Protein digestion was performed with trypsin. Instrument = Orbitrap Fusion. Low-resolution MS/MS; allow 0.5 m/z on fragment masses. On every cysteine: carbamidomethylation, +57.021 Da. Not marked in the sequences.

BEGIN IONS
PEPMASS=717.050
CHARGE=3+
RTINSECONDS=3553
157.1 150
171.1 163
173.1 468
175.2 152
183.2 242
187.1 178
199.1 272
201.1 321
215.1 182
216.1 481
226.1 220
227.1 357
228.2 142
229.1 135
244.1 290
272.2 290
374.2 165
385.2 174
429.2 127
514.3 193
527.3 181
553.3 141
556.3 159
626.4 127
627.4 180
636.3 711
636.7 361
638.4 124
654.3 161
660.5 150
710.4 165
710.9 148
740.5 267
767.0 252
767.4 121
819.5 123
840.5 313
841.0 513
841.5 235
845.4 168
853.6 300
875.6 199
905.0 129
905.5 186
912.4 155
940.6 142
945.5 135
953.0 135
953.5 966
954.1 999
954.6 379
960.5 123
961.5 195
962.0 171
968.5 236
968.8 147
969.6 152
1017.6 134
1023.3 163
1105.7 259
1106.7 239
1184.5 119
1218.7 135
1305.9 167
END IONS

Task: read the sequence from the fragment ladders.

Since the precursor at m/z 717.050 has charge 3+, its neutral mass is 2148.128 Da.

y ions read from the C-terminal end; the starting point is water plus a proton (19.018):
y1 175.2: +156.2 = R
y2 272.2: +97.0 = P
y3 385.2: +113.0 = L/I
y4 514.3: +129.1 = E
y5 627.4: +113.1 = L/I
y6 740.5: +113.1 = L/I
y7 853.6: +113.1 = L/I
y8 968.5: +114.9 = D
y9 1105.7: +137.2 = H
y10 1218.7: +113.0 = L/I
y11 1305.9: +87.2 = S
MH+ minus the last y ion: 843.2 = a gap, not read here

These steps get as far as <843.2>SLHDLLLELPR, leaving the gaps open. Read L as L or I.

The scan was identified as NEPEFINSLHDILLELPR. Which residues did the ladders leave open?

The gap of 843.2 is NEPEFIN, calculated 843.376.
Total: 2148.122 Da calculated, 2148.128 Da from the precursor.

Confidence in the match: 0.99
Marked peaks:
- y1 +R, 175.2
- y2 +P, 272.2
- y3 +L, 385.2
- y4 +E, 514.3
- y5 +L, 627.4
- y6 +L, 740.5
- y7 +I, 853.6
- y8 +D, 968.5
- y9 +H, 1105.7
- y9 2+, 553.3
- y10 +L, 1218.7
- y11 +S, 1305.9
- y12 2+ +N, 710.4
- y13 2+ +I, 767.0
- y14 2+ +F, 840.5
- y15 2+ +E, 905.5
- y16 2+ +P, 953.5
- y16 3+, 636.3
- b2 +NE, 244.1
- b2-H2O, 226.1
- a2, 216.1